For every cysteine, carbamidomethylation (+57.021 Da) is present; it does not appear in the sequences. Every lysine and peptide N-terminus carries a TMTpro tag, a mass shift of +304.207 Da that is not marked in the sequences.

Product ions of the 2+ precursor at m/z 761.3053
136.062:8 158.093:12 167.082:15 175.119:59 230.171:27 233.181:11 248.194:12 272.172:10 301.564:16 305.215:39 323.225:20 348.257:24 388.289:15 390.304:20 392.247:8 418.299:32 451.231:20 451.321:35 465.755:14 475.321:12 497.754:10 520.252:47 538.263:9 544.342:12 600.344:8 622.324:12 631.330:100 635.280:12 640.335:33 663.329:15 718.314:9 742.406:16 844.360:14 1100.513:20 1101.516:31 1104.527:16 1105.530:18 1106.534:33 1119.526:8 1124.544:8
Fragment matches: 175.12 y1+, 451.23 y3+, 418.30 b1+, 475.32 b2+, 158.09 y1-NH3+, 520.25 y4-H3PO4+, 635.28 y5-H3PO4+, 544.34 b3-H3PO4+, 390.30 a1+, 305.22 cleaved tag
Proposed peptide: LGS[Phospho]M[Oxidation]DS[Phospho]FER
Estimated probability: 99%
Precursor mass error: +1.1 ppm; Backbone bonds with an ion: 4 of 8; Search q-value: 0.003

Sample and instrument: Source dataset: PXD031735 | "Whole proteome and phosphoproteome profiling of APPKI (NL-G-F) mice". The sample originates from Mus musculus. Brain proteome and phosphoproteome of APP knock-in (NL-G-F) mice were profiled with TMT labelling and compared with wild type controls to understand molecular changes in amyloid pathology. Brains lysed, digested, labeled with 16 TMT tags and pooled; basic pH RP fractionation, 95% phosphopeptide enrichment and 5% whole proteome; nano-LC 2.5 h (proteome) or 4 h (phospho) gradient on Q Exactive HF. The sample: material: brain. Digestion of the proteins employed trypsin. Setup: Q Exactive HF, HCD.